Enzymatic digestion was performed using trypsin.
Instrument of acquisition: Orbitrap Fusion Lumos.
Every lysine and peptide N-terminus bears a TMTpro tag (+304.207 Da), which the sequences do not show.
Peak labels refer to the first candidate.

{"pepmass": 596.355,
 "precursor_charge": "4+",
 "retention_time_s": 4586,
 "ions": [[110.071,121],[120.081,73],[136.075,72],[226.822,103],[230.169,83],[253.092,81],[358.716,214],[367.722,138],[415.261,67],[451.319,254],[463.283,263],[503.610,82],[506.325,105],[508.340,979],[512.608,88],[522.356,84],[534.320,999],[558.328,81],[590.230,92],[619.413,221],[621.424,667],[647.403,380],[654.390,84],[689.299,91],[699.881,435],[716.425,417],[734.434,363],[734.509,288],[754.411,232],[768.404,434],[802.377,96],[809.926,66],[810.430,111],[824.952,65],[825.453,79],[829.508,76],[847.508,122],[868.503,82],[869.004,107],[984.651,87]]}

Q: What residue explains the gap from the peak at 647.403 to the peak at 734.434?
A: Taking the difference yields 87.031, in agreement with serine (S), residue mass 87.032.

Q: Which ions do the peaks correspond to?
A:
110.071,imm H
253.092,HD internal
451.319,y1
463.283,b2
506.325,a3
508.340,y2
512.608,b12+++
534.320,b3
619.413,a4
621.424,y3
647.403,b4
654.390,y9++
699.881,b11++
716.425,b5-H2O
734.434,b5
734.509,y4
768.404,b12++
824.952,b13++
825.453,b13++ isotope
829.508,b6-H2O
868.503,y13++
869.004,y13++ isotope
984.651,y6

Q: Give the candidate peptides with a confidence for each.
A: GTAISLVEAHDHLLLGK
ID confidence: 99%
Also possible: nothing close

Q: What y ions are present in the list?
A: y1, y2, y3, y4, y6, y9 and y13.

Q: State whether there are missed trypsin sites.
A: The peptide contains none.

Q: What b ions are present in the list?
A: b2, b3, b4, b5, b11, b12 and b13.